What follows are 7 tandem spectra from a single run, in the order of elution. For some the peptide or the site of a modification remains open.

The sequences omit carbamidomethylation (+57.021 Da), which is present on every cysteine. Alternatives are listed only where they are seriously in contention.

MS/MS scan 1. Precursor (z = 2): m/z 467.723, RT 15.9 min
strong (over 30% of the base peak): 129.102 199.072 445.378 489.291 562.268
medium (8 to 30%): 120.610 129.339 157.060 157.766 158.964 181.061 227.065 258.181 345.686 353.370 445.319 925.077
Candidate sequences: unknown

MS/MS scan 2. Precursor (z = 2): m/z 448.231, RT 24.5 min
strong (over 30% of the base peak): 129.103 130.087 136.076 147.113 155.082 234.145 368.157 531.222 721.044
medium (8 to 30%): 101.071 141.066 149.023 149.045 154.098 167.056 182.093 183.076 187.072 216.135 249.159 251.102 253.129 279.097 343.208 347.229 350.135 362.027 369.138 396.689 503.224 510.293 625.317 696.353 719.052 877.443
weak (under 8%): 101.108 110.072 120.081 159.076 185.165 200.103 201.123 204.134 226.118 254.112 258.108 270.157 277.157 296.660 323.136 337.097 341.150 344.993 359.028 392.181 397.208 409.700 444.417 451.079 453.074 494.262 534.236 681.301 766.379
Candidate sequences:
#1 QAADYISK - high
Mods: none
Bond coverage: 6 of 7
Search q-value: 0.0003
Protein: GMP synthase [glutamine-hydrolyzing] (guaA, A0AAE6M8Q4)
Explained peaks: {"y(1)+": 147.113, "y(2)+": 234.145, "y(3)+": 347.229, "y(4)+": 510.293, "y(5)+": 625.317, "y(6)+": 696.353, "b(2)+": 200.103, "y(1)-H2O+": 129.103, "y(1)-NH3+": 130.087, "y(2)-H2O+": 216.135, "b(2)-H2O+": 182.093, "b(2)-NH3+": 183.076, "b(3)-H2O+": 253.129, "b(3)-NH3+": 254.112, "b(4)-H2O+": 368.157, "b(4)-NH3+": 369.138, "b(5)-H2O+": 531.222, "a(1)+": 101.071, "int(AD-CO)": 159.076, "int(AD)": 187.072, "int(IS)": 201.123, "int(YI-CO)": 249.159, "int(DY-CO)": 251.102, "int(AAD)": 258.108, "int(YI)": 277.157, "int(DY)": 279.097, "int(ADY)": 350.135, "int(DYI)": 392.181, "Imm-K": 101.108, "Imm-Y": 136.076}

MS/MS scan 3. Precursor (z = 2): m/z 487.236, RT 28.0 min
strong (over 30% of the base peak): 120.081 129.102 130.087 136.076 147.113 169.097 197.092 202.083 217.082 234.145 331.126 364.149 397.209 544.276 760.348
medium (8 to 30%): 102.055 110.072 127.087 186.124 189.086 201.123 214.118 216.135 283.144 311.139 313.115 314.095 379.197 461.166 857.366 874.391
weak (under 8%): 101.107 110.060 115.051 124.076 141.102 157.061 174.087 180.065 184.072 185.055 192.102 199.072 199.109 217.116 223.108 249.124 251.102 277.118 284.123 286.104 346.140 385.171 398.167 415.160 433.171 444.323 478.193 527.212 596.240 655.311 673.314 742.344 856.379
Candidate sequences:
#1 VNSEFYSK - high
Mods: none
Bond coverage: 7 of 7
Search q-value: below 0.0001
Protein: FMN-binding protein (FUT82_10680, A0A0B7GSV5)
Explained peaks: {"y(1)+": 147.113, "y(2)+": 234.145, "y(3)+": 397.209, "y(4)+": 544.276, "y(5)+": 673.314, "y(6)+": 760.348, "y(7)+": 874.391, "b(2)+": 214.118, "y(1)-H2O+": 129.102, "y(1)-NH3+": 130.087, "y(2)-H2O+": 216.135, "y(2)-NH3+": 217.116, "y(3)-H2O+": 379.197, "y(5)-H2O+": 655.311, "y(6)-H2O+": 742.344, "y(7)-H2O+": 856.379, "y(7)-NH3+": 857.366, "b(2)-NH3+": 197.092, "b(3)-H2O+": 283.144, "b(3)-NH3+": 284.123, "a(2)+": 186.124, "int(NS-CO)": 174.087, "int(NS-H2O)": 184.072, "int(SE-CO)": 189.086, "int(SE-H2O)": 199.072, "int(NS)": 202.083, "int(SE)": 217.082, "int(YS-CO)": 223.108, "int(EF-CO)": 249.124, "int(YS)": 251.102, "int(EF)": 277.118, "int(FY)": 311.139, "int(NSE-H2O)": 313.115, "int(NSE)": 331.126, "int(SEF-H2O)": 346.140, "int(SEF)": 364.149, "int(FYS)": 398.167, "int(NSEF)": 478.193, "int(SEFY)": 527.212, "Imm-K": 101.107, "Imm-E": 102.055, "Imm-F": 120.081, "Imm-Y": 136.076}

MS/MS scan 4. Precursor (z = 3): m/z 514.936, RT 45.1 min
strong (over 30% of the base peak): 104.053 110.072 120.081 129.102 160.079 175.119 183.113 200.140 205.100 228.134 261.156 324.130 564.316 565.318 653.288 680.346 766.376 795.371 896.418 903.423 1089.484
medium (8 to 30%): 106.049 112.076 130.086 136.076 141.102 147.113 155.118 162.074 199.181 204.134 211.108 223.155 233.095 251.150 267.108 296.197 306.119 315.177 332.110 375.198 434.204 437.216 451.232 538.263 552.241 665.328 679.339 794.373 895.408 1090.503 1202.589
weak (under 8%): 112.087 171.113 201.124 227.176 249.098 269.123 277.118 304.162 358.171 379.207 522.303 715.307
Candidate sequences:
#1 INIIGEHIDYNGGK - high
Mods: none
Bond coverage: 11 of 13
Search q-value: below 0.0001
Explained peaks: {"y(1)+": 147.113, "y(2)+": 204.134, "y(3)+": 261.156, "y(4)+": 375.198, "y(5)+": 538.263, "y(6)+": 653.288, "y(7)+": 766.376, "y(8)+": 903.423, "y(10)+": 1089.484, "y(11)+": 1202.589, "b(2)+": 228.134, "y(1)-H2O+": 129.102, "y(1)-NH3+": 130.086, "y(4)-NH3+": 358.171, "b(2)-NH3+": 211.108, "a(2)+": 200.140, "int(GEH-H2O)": 306.119, "int(GEH)": 324.130, "int(IGEH)": 437.216, "Imm-H": 110.072, "Imm-Y": 136.076}

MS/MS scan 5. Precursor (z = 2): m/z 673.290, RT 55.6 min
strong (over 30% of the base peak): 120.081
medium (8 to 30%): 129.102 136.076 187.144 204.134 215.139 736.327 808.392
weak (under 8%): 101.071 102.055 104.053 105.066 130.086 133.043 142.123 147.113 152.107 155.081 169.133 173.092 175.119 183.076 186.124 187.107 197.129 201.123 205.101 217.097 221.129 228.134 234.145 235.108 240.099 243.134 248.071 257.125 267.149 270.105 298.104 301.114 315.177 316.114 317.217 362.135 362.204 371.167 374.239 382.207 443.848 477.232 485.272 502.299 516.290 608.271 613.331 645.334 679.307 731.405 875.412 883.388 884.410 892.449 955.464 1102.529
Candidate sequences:
#1 EADFFGAMDGASK - high
Mods: none
Bond coverage: 8 of 12
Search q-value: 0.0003
Protein: Flagellar biosynthesis protein FlhA (flhA, A0A0B7H2X5)
Explained peaks: {"y(1)+": 147.113, "y(2)+": 234.145, "y(4)+": 362.204, "y(5)+": 477.232, "y(6)+": 608.271, "y(7)+": 679.307, "y(8)+": 736.327, "b(3)+": 316.114, "y(1)-H2O+": 129.102, "y(1)-NH3+": 130.086, "b(2)-H2O+": 183.076, "b(3)-H2O+": 298.104, "a(1)+": 102.055, "a(2)+": 173.092, "Imm-M": 104.053, "Imm-F": 120.081}
Probable second peptide in the scan: LTLNADYTFSCTQQGLGK (3+, m/z 673.00): y(2)+ 204.134, b(2)+ 215.139, y(3)+ 317.217, y(4)+ 374.239, y(5)+ 502.299, y(7)+ 731.405

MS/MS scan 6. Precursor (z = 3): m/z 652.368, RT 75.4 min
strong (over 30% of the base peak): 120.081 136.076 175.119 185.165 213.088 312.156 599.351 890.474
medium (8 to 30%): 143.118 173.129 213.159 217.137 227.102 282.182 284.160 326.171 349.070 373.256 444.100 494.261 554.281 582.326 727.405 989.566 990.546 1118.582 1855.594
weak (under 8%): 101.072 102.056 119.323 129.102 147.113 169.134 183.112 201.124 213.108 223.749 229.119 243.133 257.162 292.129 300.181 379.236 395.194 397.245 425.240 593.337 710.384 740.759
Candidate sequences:
#1 VISLPDVLEVYQPEVVR - fairly high
Mods: none
Bond coverage: 7 of 16
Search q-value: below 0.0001
Protein: Lysine--tRNA ligase (lysS, A0AAE6IV12)
Explained peaks: {"y(1)+": 175.119, "y(3)+": 373.256, "y(5)+": 599.351, "y(5)++": 300.181, "y(6)+": 727.405, "y(7)+": 890.474, "y(9)+": 1118.582, "b(2)+": 213.159, "y(2)-NH3+": 257.162, "y(5)-NH3+": 582.326, "y(6)-NH3+": 710.384, "b(3)-H2O+": 282.182, "a(2)+": 185.165, "int(IS-CO)": 173.129, "int(IS-H2O)": 183.112, "int(IS)": 201.124, "int(PD)": 213.088, "int(PE)": 227.102, "int(EV)": 229.119, "int(LE)": 243.133, "int(YQ)": 292.129, "int(PDV)": 312.156, "int(LPD)": 326.171, "int(LPDV)": 425.240, "int(PDVLE)": 554.281, "Imm-Q": 101.072, "Imm-E": 102.056, "Imm-Y": 136.076}

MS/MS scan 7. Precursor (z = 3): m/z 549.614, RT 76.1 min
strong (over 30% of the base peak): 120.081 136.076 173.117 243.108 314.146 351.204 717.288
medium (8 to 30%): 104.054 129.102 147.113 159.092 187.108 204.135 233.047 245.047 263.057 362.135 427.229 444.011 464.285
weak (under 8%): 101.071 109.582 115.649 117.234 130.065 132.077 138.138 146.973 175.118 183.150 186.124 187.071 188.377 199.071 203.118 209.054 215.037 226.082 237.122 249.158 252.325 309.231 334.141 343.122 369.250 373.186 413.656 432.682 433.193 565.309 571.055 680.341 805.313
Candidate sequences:
#1 NQALVFMDTYIFGK - high
Mods: none
Bond coverage: 7 of 13
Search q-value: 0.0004
Protein: DUF3798 domain-containing protein (FUT82_04205, A0A0B7GZD5)
Explained peaks: {"y(1)+": 147.113, "y(2)+": 204.135, "y(3)+": 351.204, "y(4)+": 464.285, "b(2)+": 243.108, "b(3)+": 314.146, "b(4)+": 427.229, "y(1)-H2O+": 129.102, "y(2)-H2O+": 186.124, "y(2)-NH3+": 187.108, "b(2)-NH3+": 226.082, "Imm-Q": 101.071, "Imm-M": 104.054, "Imm-F": 120.081, "Imm-Y": 136.076}

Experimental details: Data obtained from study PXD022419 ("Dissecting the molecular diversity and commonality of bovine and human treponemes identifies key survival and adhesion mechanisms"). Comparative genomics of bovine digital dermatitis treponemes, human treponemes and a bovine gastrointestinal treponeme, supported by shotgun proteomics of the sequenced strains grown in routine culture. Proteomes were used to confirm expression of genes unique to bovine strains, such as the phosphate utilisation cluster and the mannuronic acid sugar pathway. The digestion used trypsin. Data were collected on Q Exactive.